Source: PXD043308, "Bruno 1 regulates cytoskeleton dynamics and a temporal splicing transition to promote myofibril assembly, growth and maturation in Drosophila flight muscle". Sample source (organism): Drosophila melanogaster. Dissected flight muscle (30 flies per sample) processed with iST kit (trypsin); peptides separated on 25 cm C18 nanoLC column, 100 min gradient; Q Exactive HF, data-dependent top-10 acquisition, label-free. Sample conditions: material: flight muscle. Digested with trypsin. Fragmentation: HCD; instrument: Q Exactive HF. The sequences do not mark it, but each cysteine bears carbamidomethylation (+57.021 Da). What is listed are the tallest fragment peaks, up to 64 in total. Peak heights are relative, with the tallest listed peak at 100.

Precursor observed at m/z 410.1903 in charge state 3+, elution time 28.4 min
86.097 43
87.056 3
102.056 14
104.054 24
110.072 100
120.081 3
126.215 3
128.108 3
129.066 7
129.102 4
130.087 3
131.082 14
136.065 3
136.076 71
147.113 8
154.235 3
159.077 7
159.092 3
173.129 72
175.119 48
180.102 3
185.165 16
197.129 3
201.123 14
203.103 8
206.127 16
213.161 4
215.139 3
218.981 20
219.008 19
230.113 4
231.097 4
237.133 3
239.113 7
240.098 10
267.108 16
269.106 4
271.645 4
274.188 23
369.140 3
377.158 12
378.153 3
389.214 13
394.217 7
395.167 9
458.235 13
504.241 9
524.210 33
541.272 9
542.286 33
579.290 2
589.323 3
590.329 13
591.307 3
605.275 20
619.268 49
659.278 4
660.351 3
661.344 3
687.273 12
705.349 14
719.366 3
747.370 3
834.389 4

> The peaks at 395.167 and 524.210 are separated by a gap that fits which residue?
The separation is 129.043, consistent with glutamate (E) at residue mass 129.043.

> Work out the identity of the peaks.
102.06 [E immonium], 104.05 [M immonium], 110.07 [H immonium], 136.08 [Y immonium], 175.12 [y(1)], 206.13 [y(3)^2], 237.13 [int HV], 239.11 [a(2)], 267.11 [b(2)], 269.11 [int MH], 271.65 [y(4)^2], 274.19 [y(2)], 377.16 [b(3)-18], 394.22 [y(3)-17], 395.17 [b(3)], 524.21 [b(4)], 542.29 [y(4)], 659.28 [a(5)], 687.27 [b(5)], 705.35 [y(5)], 834.39 [y(6)]

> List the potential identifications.
1. HEQEYMHVR (prob. 99%)